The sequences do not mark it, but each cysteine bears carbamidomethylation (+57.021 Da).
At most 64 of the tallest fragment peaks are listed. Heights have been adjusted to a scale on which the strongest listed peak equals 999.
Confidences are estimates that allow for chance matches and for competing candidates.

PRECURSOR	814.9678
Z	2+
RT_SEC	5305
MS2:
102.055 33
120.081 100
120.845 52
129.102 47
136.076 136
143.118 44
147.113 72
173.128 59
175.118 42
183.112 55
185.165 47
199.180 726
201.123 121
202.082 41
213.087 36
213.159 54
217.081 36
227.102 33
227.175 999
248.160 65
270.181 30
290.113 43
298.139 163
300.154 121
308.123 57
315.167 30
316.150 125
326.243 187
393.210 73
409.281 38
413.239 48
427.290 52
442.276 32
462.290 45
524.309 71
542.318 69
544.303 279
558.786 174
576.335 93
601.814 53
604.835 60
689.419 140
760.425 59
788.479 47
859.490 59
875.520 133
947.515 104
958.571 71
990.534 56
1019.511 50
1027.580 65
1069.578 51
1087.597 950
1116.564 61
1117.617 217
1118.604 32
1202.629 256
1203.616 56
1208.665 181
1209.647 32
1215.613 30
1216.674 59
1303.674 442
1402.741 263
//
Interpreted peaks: 129.102 (y1-H2O), 147.113 (y1), 173.128 (internal-VT-CO), 183.112 (internal-VT-H2O), 185.165 (internal-IV-CO), 199.180 (a2), 201.123 (internal-VT), 213.087 (internal-DP), 213.159 (internal-IV), 217.081 (internal-TD), 227.175 (b2), 248.160 (y2), 298.139 (internal-VTD-H2O), 316.150 (internal-VTD), 326.243 (b3), 409.281 (b4-H2O), 427.290 (b4), 462.290 (y4), 524.309 (b5-H2O), 542.318 (b5), 544.303 (y10^2+), 576.335 (y5), 601.814 (y11^2+), 689.419 (y6), 788.479 (y7), 875.520 (y8), 1069.578 (y10-H2O), 1087.597 (y10), 1202.629 (y11), 1303.674 (y12), 1402.741 (y13)
Peptide matches:
* LIVTDPDSVLNTLTK	0.90
Modified residues: none | Chemical formula: C72H125N17O25 | Monoisotopic mass: 1627.9033 Da | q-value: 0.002 | Source protein: S1 motif domain-containing protein (AXG93_3384s1210, A0A176WEU9) | Position in protein: 147-161 | Taxon: Marchantia polymorpha

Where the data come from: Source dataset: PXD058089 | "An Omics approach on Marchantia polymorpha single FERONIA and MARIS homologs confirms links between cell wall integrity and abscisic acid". Sample from Marchantia polymorpha. Thalli with rhizoids ground, urea/DTT extraction, chloroform-methanol precipitation, trypsin digest; pooled library SCX StageTip fractionation; EASY-nLC 1200 C18 nanoLC, Q Exactive Plus, data-dependent Top15 HCD. Digest: trypsin. Which instrument and fragmentation? Q Exactive Plus and HCD.